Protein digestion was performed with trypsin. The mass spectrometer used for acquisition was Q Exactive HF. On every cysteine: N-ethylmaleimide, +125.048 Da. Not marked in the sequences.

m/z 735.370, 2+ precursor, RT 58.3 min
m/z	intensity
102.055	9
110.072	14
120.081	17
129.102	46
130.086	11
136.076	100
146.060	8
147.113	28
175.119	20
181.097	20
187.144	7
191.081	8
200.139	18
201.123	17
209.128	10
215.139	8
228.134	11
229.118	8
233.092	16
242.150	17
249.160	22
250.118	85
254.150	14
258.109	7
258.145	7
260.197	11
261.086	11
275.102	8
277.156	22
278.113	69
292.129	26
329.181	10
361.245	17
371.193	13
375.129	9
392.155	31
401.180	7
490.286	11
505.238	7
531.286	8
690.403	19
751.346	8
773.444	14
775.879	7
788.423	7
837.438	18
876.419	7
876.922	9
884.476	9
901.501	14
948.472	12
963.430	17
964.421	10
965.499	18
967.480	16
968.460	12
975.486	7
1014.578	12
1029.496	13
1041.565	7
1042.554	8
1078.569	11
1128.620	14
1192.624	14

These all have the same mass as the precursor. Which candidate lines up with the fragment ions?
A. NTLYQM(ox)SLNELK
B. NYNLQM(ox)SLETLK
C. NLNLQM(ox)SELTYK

Candidate B: NYNLQM(ox)SLETLK. Looking at matched b and y ions, we get 3 for A, 12 for B and 2 for C.

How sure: 0.99
Fragment matches: 102.06: E immonium, 129.10: y1-H2O, 130.09: y1-NH3, 136.08: Y immonium, 147.11: y1, 187.14: int TL-CO, 200.14: int NL-CO, 201.12: int SL, 215.14: int TL, 228.13: int NL, 242.15: int LQ, 250.12: a2, 260.20: y2, 261.09: b2-NH3, 278.11: b2, 361.25: y3, 375.13: b3-NH3, 392.16: b3, 490.29: y4, 505.24: b4, 531.29: y9-NH3 2+, 690.40: y6, 773.44: y7-CH4SO, 837.44: y7, 901.50: y8-CH4SO, 948.47: y8-NH3, 963.43: b8-NH3, 965.50: y8, 1014.58: y9-CH4SO, 1078.57: y9, 1128.62: y10-CH4SO, 1192.62: y10